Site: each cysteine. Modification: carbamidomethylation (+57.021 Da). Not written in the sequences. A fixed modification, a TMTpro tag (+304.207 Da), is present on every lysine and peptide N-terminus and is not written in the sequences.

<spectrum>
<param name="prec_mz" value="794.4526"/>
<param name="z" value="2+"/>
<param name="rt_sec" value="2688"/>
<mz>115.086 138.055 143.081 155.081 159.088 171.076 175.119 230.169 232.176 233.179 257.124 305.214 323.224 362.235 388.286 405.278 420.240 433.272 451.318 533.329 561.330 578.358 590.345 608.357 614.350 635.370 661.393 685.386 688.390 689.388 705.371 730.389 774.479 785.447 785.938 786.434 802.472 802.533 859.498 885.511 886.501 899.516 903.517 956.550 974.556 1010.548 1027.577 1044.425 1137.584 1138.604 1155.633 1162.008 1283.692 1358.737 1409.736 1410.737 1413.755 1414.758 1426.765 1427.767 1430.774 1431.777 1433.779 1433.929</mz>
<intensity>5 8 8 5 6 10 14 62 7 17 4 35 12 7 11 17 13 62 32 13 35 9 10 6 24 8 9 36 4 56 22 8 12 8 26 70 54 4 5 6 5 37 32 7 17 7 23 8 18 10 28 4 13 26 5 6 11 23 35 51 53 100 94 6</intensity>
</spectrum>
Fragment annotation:
451.318	y1 +K
614.350	y2 +M(diox)
685.386	y3 +A
786.434	y4 +T
899.516	y5 +L
1027.577	y6 +Q
1155.633	y7 +Q
433.272	b1 +Q
561.330	b2 +Q
689.388	b3 +Q
802.472	b4 +L
903.517	b5 +T
974.556	b6 +A
1137.584	b7 +M(diox)
1010.548	y6-NH3
1138.604	y7-NH3
885.511	b5-H2O
886.501	b5-NH3
956.550	b6-H2O
405.278	a1
661.393	a3
774.479	a4
785.447	parent-H2O²⁺
785.938	parent-NH3²⁺
257.124	int(QQ)
305.214	intact tag
Proposed sequence: QQQLTAM(diox)K, fairly confident
Modifications: dioxidation on M7; Elemental formula: C55[13C]14H120N14[15N]4O21S; Monoisotopic mass: 1586.8947 Da; Precursor mass error: -2.6 ppm; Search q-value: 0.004; Neutral mass: 1586.891 Da

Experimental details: Source species: Homo sapiens. Enzyme used for proteolysis: trypsin. Acquisition details: instrument Orbitrap Exploris 480, fragmentation HCD.